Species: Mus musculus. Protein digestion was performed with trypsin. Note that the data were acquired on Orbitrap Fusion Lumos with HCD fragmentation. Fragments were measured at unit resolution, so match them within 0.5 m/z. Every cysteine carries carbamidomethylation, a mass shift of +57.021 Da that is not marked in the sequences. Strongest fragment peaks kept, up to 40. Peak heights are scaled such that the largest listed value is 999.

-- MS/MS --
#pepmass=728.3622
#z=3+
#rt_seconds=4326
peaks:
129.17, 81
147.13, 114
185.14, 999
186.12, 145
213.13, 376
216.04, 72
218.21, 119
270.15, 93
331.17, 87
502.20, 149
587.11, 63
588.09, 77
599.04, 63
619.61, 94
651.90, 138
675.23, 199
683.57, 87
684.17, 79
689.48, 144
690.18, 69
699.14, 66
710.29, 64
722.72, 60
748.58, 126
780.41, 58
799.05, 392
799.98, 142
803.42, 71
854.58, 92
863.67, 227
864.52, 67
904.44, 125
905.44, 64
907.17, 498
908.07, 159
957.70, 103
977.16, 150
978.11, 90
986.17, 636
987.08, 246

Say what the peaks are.
147.13 y1, 218.21 y2, 331.17 y3, 803.42 y7, 904.44 y8, 619.61 y11²⁺, 748.58 y13²⁺, 799.05 y14²⁺, 863.67 y15²⁺, 907.17 y16²⁺, 957.70 y17²⁺, 986.17 y18²⁺, 213.13 b2, 270.15 b3, 502.20 b10²⁺, 129.17 y1-H2O, 854.58 y15-H2O²⁺, 977.16 y18-H2O²⁺, 185.14 a2, 905.44 y8 isotope

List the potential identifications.
VLGTSETEEGFETKSQELAK - very high

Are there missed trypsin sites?
No cut occurred after K14, so the count is 1.

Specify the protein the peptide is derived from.
Rab11 family-interacting protein 5 (Rab11fip5, Q6ZQ33), residues 1034 to 1053.

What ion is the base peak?
m/z 185.14 is assigned as a2, that is, the first 2 residues (VL), charge 1+, minus CO.